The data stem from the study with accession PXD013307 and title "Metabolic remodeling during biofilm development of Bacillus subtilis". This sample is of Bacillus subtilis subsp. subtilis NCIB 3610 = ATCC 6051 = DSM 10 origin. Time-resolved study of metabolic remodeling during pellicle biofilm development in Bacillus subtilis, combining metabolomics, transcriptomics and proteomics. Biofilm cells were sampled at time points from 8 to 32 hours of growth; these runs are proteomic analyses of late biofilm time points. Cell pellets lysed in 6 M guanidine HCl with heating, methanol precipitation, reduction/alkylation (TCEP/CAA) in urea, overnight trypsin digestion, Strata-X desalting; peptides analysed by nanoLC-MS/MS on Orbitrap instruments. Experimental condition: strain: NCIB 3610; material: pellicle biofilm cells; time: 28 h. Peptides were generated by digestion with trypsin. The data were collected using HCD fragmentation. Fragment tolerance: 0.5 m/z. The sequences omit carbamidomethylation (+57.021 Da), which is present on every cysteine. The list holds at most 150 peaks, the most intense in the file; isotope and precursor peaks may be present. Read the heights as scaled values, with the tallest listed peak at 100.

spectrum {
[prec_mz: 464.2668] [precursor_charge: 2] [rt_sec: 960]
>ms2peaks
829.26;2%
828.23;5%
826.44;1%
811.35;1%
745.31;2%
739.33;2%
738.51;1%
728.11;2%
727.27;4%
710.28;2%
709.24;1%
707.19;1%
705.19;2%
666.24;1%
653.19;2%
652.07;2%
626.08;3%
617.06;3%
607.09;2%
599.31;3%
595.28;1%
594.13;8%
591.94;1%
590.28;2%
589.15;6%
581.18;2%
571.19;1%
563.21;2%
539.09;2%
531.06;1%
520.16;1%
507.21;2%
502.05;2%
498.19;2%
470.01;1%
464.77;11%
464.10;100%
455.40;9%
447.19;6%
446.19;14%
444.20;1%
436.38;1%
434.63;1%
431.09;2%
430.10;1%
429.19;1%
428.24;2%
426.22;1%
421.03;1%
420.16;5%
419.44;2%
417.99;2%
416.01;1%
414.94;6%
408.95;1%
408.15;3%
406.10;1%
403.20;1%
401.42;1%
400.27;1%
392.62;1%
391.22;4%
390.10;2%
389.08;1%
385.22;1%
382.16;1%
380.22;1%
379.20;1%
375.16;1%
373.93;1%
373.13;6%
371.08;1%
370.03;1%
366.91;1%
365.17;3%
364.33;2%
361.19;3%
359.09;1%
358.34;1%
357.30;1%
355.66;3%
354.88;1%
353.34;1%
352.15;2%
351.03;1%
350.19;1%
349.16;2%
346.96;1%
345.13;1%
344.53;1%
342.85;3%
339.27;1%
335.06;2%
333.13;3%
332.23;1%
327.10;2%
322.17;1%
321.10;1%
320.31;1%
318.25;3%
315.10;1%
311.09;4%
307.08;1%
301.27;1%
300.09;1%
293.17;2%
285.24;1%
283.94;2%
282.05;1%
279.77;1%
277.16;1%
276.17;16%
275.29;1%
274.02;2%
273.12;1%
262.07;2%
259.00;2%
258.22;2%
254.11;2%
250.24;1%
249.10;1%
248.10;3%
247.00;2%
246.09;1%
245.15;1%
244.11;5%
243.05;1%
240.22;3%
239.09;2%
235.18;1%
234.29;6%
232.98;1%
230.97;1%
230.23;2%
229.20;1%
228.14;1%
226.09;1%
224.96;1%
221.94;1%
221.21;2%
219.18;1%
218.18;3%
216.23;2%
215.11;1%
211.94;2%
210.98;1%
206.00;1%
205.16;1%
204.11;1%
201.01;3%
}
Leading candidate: VTQTHITK, 99%
Monoisotopic mass: 926.5185 Da; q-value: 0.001; Species: Bacillus subtilis; Measured neutral mass: 926.519 Da; Order taken from the database: T7-K8
Fragment ions: 455.40 -> precursor-18^2 | 414.94 -> y_7^2 | 828.23 -> y_7 | 727.27 -> y_6 | 311.09 -> b_3-18 | 201.01 -> b_2 | 599.31 -> y_5 | 361.19 -> y_3 | 248.10 -> y_2 | 728.11 -> y_6 M+1 | 829.26 -> y_7 M+1 | 498.19 -> y_4 | 430.10 -> b_4